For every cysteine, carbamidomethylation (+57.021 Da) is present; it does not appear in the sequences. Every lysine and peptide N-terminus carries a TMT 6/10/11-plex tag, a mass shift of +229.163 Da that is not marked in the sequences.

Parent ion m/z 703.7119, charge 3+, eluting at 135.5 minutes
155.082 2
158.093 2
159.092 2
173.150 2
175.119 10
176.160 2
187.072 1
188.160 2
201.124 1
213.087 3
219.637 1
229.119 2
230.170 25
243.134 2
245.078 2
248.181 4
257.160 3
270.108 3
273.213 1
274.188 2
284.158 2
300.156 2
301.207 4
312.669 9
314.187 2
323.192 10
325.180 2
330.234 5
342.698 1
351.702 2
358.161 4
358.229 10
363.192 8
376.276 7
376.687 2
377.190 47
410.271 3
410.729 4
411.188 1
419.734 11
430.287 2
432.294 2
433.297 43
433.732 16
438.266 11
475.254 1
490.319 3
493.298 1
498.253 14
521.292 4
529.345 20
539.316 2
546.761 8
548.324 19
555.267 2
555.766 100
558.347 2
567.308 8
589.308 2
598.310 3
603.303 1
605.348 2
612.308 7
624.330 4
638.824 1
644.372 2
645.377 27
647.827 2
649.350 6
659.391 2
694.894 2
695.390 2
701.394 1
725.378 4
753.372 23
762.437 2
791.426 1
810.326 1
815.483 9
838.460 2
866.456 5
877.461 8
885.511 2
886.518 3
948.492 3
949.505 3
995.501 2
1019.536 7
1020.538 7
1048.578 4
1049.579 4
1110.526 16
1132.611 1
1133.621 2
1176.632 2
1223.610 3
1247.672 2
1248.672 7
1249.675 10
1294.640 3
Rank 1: AHEGEIEDLALGPDGK [0.99]
Modified residues: only the fixed ones
Elemental formula: C86[13C]8H151N21[15N]2O31
Cleavages seen: 15 of 15
Source protein: Guanine nucleotide-exchange factor SEC12 (PREB, Q9HCU5)
Protein positions: 194-209
Organism: Homo sapiens
Fragment assignments: {"internal-GP": 155.082, "internal-EG": 187.072, "internal-DL-CO": 201.124, "internal-PD": 213.087, "b2 2+": 219.637, "internal-DL": 229.119, "cleaved tag": 230.170, "internal-EI": 243.134, "internal-ED": 245.078, "internal-GPD": 270.108, "a1": 273.213, "b3 2+": 284.158, "internal-GEI": 300.156, "b1": 301.207, "b4 2+": 312.669, "y4-H2O 2+": 314.187, "y4 2+": 323.192, "y5-H2O 2+": 342.698, "y5 2+": 351.702, "internal-IED": 358.161, "y1": 376.276, "b5 2+": 377.190, "a2": 410.271, "y2": 433.297, "b6 2+": 433.732, "b2": 438.266, "b7 2+": 498.253, "a3": 539.316, "b8-H2O 2+": 546.761, "y3": 548.324, "b8 2+": 555.766, "b3": 567.308, "b9-H2O 2+": 603.303, "b9 2+": 612.308, "b4": 624.330, "b10-H2O 2+": 638.824, "y4": 645.377, "b10 2+": 647.827, "a5": 725.378, "b5": 753.372, "y6": 815.483, "a6": 838.460, "b6": 866.456, "y7": 886.518, "b7": 995.501, "b8": 1110.526, "b9": 1223.610, "b10": 1294.640}

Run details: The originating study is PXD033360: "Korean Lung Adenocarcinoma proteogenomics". The biological source of the sample is Homo sapiens. Conditions of this sample: material: lung tissue; clinical group: never-smoker lung adenocarcinoma without EGFR or ALK alteration; extract: tryptic peptides, high-pH reversed-phase fraction, global proteome; fraction: 12. Digest: trypsin. Data were collected with HCD fragmentation on Q Exactive.